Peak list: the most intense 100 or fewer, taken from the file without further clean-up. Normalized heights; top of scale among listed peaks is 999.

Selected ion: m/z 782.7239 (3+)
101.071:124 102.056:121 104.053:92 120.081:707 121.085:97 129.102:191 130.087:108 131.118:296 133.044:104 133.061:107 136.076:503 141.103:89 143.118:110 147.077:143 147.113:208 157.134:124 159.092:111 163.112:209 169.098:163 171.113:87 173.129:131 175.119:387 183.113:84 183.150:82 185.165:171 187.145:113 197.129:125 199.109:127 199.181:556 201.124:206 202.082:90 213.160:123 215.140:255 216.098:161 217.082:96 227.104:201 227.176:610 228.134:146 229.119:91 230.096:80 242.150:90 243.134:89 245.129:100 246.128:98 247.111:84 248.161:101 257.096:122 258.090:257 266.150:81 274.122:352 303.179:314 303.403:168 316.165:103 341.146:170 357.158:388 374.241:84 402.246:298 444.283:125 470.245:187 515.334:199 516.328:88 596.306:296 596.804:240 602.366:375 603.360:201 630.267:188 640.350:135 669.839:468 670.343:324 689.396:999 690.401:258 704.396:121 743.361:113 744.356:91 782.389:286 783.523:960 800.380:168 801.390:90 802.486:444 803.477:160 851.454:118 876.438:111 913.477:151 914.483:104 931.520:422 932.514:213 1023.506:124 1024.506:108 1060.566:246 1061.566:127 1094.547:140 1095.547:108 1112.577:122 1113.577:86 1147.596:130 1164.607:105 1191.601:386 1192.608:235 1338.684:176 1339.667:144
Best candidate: LC(+57.02)PC(+57.02)VLGLGDNSEELSSLVQR (prob. 99%)
Modifications: carbamidomethylation on C2 and carbamidomethylation on C4; Error: +6.1 ppm; Bond coverage: 15 of 20; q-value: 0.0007; Observed mass: 2345.150 Da; Stretches of unproven order: L1-C2, P3-V5, G9-N11
Labelled peaks:
101.071 → Q immonium
102.056 → E immonium
133.044 → C(cam) immonium
175.119 → y1
228.134 → internal GLG
246.128 → a2
274.122 → b2
303.179 → y2
357.158 → internal PC(+57.02)V
402.246 → y3
470.245 → internal PC(+57.02)VL
515.334 → y4
602.366 → y5
630.267 → b5
640.350 → internal PC(+57.02)VLGL
689.396 → y6
690.401 → y6 M+1
743.361 → b6
800.380 → b7
801.390 → b7 M+1
802.486 → y7
913.477 → b8
914.483 → b8 M+1
931.520 → y8
1060.566 → y9
1061.566 → y9 M+1
1147.596 → y10
Further peaks fit a co-eluting peptide: LLFPAFNVNDSVTK (2+), giving y1 147.113, b2 227.176, y2 248.161, y8 876.438, y9 1023.506, y10 1094.547, y11 1191.601

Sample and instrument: Organisms in this study: Homo sapiens and Mus musculus. Protease used: trypsin. Fragmentation: HCD.